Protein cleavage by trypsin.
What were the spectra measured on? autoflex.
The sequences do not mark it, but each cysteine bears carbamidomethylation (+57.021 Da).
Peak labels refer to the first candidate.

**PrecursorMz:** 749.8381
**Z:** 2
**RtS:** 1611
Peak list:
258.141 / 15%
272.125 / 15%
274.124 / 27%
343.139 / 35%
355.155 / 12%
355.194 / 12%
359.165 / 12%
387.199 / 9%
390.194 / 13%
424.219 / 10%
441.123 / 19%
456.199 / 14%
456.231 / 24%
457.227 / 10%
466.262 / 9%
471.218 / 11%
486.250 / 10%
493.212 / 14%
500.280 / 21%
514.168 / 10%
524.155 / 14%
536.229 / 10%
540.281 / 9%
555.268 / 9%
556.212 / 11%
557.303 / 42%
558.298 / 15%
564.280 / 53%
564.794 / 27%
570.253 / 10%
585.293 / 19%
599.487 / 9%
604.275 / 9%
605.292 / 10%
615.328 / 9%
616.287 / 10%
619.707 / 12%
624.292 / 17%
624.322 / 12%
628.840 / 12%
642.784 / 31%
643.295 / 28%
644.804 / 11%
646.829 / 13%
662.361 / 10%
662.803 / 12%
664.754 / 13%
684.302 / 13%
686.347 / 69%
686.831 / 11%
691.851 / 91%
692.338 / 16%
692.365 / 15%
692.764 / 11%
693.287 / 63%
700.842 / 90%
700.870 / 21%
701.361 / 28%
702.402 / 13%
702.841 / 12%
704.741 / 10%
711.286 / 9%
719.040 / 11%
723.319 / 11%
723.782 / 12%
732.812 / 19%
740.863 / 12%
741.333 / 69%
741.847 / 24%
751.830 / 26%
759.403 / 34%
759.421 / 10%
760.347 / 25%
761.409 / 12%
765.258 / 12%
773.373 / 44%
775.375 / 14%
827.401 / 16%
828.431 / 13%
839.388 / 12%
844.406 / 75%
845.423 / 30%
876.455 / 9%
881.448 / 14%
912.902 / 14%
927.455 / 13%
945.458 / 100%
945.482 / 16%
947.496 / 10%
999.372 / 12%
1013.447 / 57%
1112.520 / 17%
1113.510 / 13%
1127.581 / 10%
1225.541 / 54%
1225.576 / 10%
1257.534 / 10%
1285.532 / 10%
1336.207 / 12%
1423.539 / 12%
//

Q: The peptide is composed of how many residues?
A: A total of 13 residues.

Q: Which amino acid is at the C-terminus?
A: Lysine (K).

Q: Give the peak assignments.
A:
500.280	y4+
557.303	y5+ +G
686.347	y6+ +E
773.373	y7+ +S
387.199	y7++
844.406	y8+ +A
945.458	y9+ +T
1225.541	y11+ +S[+79.9663]L
693.287	y12++ +C
274.124	b2+ +IC
441.123	b3+ +S[+79.9663]
999.372	b9+
258.141	y2-NH3+
540.281	y5-NH3+
827.401	y8-NH3+
927.455	y9-H2O+
1127.581	y11-H3PO4+
564.280	y11-H3PO4++
604.275	y11-H2O++
343.139	b3-H3PO4+
456.231	b4-H3PO4+
700.842	precursor-H3PO4++
741.333	precursor-NH3++

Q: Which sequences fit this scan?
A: ICS[+79.9663]LTASEGPQQK, probability 99%

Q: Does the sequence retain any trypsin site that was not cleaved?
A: Missed cleavages: none.